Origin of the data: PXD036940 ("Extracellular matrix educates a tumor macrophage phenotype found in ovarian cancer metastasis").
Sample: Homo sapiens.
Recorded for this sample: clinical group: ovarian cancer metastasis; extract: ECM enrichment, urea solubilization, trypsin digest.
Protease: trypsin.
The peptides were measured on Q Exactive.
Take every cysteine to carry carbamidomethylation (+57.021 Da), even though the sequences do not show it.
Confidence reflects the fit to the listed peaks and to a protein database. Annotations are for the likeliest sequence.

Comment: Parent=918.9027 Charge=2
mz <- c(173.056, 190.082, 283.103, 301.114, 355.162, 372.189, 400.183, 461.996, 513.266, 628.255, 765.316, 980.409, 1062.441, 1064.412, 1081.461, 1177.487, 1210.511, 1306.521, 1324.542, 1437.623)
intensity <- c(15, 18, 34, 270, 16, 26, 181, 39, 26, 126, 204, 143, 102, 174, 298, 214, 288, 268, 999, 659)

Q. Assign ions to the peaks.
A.
628.255  y5
765.316  y6
980.409  y8
1081.461  y9
1324.542  y11
1437.623  y12
173.056  b2
301.114  b3
400.183  b4
513.266  b5
1306.521  y11-18
283.103  b3-18
372.189  a4

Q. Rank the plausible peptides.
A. {"DGQVINETSQHHDDLE": 0.99}